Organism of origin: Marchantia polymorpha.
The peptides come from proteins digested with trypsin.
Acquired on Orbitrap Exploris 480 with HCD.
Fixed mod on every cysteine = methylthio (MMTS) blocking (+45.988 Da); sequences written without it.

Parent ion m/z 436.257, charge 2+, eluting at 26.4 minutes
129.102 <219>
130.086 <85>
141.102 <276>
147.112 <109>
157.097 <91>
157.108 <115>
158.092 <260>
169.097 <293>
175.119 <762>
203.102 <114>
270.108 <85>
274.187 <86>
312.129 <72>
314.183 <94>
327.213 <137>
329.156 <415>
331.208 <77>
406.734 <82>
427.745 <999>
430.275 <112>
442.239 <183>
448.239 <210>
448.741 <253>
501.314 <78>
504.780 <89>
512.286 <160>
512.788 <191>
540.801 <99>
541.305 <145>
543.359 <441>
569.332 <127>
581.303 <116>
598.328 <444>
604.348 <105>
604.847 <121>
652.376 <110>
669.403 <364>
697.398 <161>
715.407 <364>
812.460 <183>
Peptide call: RGDIVGVR
Probability: 99%
Modified residues: none
Calculated mass: 870.5035 Da
Explained intensity: 66%
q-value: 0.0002
Protein: Lysine--tRNA ligase (AXG93_1862s1350, A0A176W7Y4)
Location: 188-195
Measured neutral mass: 870.499 Da
Residues whose order the peaks leave open: G2-D3
Annotation:
| m/z | ion |
|---|---|
| 175.119 | y1 +R |
| 274.187 | y2 +V |
| 331.208 | y3 +G |
| 430.275 | y4 +V |
| 543.359 | y5 +I |
| 715.407 | y7 +GD |
| 329.156 | b3 +RGD |
| 442.239 | b4 +I |
| 541.305 | b5 +V |
| 598.328 | b6 +G |
| 697.398 | b7 +V |
| 157.108 | y1-H2O |
| 158.092 | y1-NH3 |
| 314.183 | y3-NH3 |
| 312.129 | b3-NH3 |
| 581.303 | b6-NH3 |
| 669.403 | a7 |
| 427.745 | prec-NH3++ |
| 129.102 | internal VG-CO |
| 157.097 | internal VG |